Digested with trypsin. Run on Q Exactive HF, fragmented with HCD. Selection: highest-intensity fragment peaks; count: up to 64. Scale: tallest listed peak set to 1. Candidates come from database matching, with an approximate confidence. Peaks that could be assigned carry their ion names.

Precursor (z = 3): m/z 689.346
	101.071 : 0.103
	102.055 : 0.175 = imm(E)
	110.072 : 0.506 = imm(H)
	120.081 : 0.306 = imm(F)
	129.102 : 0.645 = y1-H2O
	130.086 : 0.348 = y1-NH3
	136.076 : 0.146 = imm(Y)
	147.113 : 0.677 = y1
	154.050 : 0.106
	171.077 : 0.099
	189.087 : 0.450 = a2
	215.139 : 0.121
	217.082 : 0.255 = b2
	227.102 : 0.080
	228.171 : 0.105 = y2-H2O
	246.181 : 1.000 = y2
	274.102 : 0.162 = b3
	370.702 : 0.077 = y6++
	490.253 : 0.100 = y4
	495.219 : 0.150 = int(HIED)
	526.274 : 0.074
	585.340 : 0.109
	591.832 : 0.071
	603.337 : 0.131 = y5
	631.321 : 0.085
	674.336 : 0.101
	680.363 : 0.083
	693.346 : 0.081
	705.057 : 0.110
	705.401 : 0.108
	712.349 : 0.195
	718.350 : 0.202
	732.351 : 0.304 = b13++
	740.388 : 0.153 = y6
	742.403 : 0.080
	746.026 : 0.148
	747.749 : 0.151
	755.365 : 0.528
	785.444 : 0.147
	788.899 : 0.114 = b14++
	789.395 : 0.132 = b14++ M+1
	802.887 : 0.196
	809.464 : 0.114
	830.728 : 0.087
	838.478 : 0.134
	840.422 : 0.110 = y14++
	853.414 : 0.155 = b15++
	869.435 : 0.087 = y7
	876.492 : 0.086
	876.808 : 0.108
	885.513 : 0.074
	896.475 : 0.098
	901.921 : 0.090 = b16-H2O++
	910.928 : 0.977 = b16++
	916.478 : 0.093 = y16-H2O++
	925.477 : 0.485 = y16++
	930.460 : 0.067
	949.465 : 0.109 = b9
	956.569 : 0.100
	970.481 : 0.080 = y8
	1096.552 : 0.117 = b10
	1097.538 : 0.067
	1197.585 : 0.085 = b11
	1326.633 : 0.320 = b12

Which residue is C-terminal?
Lysine, K.

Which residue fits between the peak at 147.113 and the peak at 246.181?
Here the gap is 99.068, a match for valine (V) with its residue mass of 99.068.

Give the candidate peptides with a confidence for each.
- SEGLYRVSGFTEHIEDVK: 99%

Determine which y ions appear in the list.
y1, y2, y4, y5, y6, y7, y8, y14 and y16.

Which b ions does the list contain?
b2, b3, b9, b10, b11, b12, b13, b14, b15 and b16.

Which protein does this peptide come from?
Beta-chimaerin (Chn2, Q80XD1), residues 172 to 189.